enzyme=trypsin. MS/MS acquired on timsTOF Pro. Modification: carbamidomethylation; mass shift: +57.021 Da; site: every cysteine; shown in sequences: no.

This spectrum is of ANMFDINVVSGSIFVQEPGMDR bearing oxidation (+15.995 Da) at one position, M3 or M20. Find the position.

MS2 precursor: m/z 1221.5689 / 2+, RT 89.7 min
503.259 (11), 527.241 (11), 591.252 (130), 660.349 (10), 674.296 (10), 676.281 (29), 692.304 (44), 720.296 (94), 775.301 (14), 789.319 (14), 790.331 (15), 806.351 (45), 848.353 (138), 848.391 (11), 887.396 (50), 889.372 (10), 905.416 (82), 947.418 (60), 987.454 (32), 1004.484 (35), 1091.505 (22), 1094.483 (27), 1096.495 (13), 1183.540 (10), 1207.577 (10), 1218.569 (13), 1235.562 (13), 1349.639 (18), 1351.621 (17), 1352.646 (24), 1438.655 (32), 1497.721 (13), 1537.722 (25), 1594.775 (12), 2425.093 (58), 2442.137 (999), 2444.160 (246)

Site = M20; peptide = ANMFDINVVSGSIFVQEPGM(ox)DR. Supporting ion data: y5 at 591.252, y6 at 720.296 and y7 at 848.353. Fit: M20, not M3.

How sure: almost certain
Peak assignments: y5 = 591.252, y6 = 720.296, y7 = 848.353, y8 = 947.418, y9 = 1094.483, y10 = 1207.577, y12 = 1351.621, y13 = 1438.655, y14 = 1537.722, b6 = 692.304, b7 = 806.351, b8 = 905.416, b9 = 1004.484, b10 = 1091.505, b12 = 1235.562, b15 = 1594.775, b6-H2O = 674.296, b7-NH3 = 789.319, b8-H2O = 887.396, b9-NH3 = 987.454, parent = 2442.137